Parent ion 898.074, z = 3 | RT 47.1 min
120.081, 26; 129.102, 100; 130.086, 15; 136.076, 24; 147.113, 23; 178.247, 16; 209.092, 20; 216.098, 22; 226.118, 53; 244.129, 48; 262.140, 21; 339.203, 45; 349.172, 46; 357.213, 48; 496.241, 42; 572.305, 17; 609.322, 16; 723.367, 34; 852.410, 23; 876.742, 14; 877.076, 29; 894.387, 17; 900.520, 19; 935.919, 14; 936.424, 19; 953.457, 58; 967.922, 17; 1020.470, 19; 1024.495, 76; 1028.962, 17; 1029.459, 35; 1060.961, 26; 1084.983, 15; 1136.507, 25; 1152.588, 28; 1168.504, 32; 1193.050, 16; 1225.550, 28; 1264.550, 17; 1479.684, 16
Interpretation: DKLSQWFDEDEM[+15.9949]KATENLFSDK - 99%
Modifications: oxidation on M12
Chemical formula: C117H174N28O43S
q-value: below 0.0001
Matched peaks: y1-H2O = 129.102 | y9 = 1024.495 | y8 = 953.457 | b2-H2O = 226.118 | b2 = 244.129 | b3 = 357.213 | y3 = 349.172 | b3-H2O = 339.203 | y4 = 496.241 | y17-CH4SO^2+ isotope = 1029.459 | y6 = 723.367 | y19^2+ = 1168.504 | prec-CH4SO^3+ isotope = 877.076 | y10 = 1152.588 | imm F = 120.081 | y17^2+ = 1060.961 | y19-CH4SO^2+ = 1136.507 | y1 = 147.113 | y7 = 852.410 | int SQ = 216.098 | y2 = 262.140 | b8 = 1020.470 | y8-NH3 = 936.424 | b5 = 572.305 | y15^2+ = 894.387 | b10 = 1264.550 | y16^2+ = 967.922 | y17-CH4SO^2+ = 1028.962 | y5 = 609.322 | y1-NH3 = 130.086 | y16-CH4SO^2+ = 935.919 | prec-CH4SO^3+ = 876.742

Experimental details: This sample is of Prevotella intermedia ATCC 25611 = DSM 20706 origin. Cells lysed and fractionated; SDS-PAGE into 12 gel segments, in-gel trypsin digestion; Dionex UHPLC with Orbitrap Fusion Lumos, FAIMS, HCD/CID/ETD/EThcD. Experimental condition: strain: ATCC 25611. The enzyme used for digestion was trypsin. The data come from Orbitrap Fusion Lumos.